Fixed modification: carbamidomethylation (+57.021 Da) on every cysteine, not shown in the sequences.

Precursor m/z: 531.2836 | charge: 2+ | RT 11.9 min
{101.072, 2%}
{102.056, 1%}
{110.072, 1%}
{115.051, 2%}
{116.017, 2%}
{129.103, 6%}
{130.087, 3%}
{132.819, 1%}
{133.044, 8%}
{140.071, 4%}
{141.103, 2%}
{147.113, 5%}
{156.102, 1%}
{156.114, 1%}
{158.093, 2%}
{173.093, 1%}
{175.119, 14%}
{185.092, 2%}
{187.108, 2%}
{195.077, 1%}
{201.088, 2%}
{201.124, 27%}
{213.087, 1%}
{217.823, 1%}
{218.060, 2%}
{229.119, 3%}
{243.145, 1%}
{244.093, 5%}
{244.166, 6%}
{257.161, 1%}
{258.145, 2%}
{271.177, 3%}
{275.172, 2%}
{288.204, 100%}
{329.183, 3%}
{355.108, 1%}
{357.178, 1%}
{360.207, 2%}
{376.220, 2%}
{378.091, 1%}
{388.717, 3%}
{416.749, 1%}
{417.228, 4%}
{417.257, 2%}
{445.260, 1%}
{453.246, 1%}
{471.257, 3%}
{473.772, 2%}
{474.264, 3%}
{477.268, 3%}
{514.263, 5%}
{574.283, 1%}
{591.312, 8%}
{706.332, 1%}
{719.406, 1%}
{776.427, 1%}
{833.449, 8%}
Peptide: DIK(gg)NTTQK
Assignment confidence: 0.99
Mods: a diglycine remnant of ubiquitin on K3 | Formula: C43H76N14O17 | Monoisotopic mass: 1060.5513 Da | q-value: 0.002 | Neutral mass: 1060.553 Da
Annotation: 147.113 (y1); 275.172 (y2); 376.220 (y3); 477.268 (y4); 591.312 (y5); 833.449 (y6); 417.228 (y6²⁺); 473.772 (y7²⁺); 229.119 (b2); 471.257 (b3); 129.103 (y1-H2O); 130.087 (y1-NH3); 257.161 (y2-H2O); 258.145 (y2-NH3); 574.283 (y5-NH3); 453.246 (b3-H2O); 201.124 (a2); 101.072 (Q immonium)

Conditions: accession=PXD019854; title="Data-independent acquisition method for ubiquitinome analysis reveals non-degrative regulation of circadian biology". Sample organism: Homo sapiens. The sample: strain: U2OS; material: cells; treatment: MG132 (proteasome inhibitor); dose: 10 µM; time: 4 h; medium: DMEM with 10% fetal bovine serum; extract: diGly (K-ε-GG) antibody enrichment; fraction: pool P2. Digestion was done with trypsin. Peptides were fragmented with HCD and the spectra were recorded on Q Exactive.